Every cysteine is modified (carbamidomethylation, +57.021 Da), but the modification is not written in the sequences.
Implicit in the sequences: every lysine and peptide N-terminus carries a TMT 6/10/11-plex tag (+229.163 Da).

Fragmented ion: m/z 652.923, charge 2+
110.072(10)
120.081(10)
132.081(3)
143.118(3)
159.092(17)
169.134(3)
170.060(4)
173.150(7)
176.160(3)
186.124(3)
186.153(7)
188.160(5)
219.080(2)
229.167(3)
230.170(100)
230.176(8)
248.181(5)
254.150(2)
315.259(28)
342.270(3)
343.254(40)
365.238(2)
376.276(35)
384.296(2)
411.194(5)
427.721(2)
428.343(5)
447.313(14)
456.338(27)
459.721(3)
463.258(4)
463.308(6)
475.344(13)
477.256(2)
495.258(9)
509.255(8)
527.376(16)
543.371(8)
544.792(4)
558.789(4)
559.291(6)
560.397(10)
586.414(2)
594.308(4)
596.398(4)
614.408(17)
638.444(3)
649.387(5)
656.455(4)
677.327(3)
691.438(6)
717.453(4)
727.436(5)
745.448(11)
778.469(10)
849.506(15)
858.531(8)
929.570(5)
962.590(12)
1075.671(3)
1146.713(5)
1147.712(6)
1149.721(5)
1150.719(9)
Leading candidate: LLASMLAK
Conf.: 99%
Could also be: none in contention
Elemental formula: C54[13C]8H111N11[15N]2O14S | Calculated monoisotopic mass: 1303.8303 Da | Matched intensity: 64% | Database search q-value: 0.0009 | Source protein: Phosphoribosyl pyrophosphate synthase-associated protein 1 (PRPSAP1, Q14558) | Residues whose order the peaks leave open: none
Matched peaks: 376.28 = y1+, 447.31 = y2+, 560.40 = y3+, 691.44 = y4+, 778.47 = y5+, 849.51 = y6+, 962.59 = y7+, 343.25 = b1+, 456.34 = b2+, 527.38 = b3+, 614.41 = b4+, 745.45 = b5+, 858.53 = b6+, 929.57 = b7+, 543.37 = y3-NH3+, 596.40 = b4-H2O+, 727.44 = b5-H2O+, 315.26 = a1+, 428.34 = a2+, 586.41 = a4+, 717.45 = a5+, 219.08 = internal-SM, 230.17 = whole tag

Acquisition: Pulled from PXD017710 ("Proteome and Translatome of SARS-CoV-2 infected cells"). Sample from Homo sapiens. The digestion used trypsin. The instrument in this experiment was Q Exactive HF; ions were fragmented by HCD.